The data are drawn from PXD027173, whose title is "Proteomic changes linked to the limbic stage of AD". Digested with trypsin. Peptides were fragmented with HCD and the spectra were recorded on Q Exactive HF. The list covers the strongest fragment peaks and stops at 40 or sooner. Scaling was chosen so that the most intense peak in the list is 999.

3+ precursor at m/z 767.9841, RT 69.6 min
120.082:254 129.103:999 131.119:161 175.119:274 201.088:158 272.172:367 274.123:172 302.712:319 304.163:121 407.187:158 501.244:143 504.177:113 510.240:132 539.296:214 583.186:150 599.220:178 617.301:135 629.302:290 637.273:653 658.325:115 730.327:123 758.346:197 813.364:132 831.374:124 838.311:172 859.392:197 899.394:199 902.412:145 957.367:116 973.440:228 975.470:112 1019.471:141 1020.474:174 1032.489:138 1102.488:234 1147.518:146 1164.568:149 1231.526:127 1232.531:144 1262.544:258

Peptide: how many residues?
Residues: 19.

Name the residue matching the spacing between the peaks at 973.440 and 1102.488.
The match is glutamate (E): gap 129.048, residue mass 129.043.

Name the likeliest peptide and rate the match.
[Acetyl]-MKPAMETAAEENTEQS[Phospho]QER (0.99)

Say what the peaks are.
y1 at 175.119, y2 at 304.163, y4 at 599.220, y7 at 957.367, b6 at 730.327, b7 at 831.374, b8 at 902.412, b9 at 973.440, b10 at 1102.488, b11 at 1231.526, y4-H3PO4 at 501.244, y5-H3PO4 at 629.302, y6-H3PO4 at 758.346, y6-H2O at 838.311, y7-H3PO4 at 859.392, b7-H2O at 813.364, b7-H2O++ at 407.187, b11 iso1 at 1232.531

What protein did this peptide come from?
Neuronal membrane glycoprotein M6-b (GPM6B, Q13491), residues 1 to 19.

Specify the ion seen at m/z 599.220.
Ion: y4. m/z: 599.220. Corresponds to the last 4 residues (SQER), charge 1+.

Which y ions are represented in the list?
y1, y2, y4 and y7.

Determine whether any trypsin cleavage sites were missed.
None.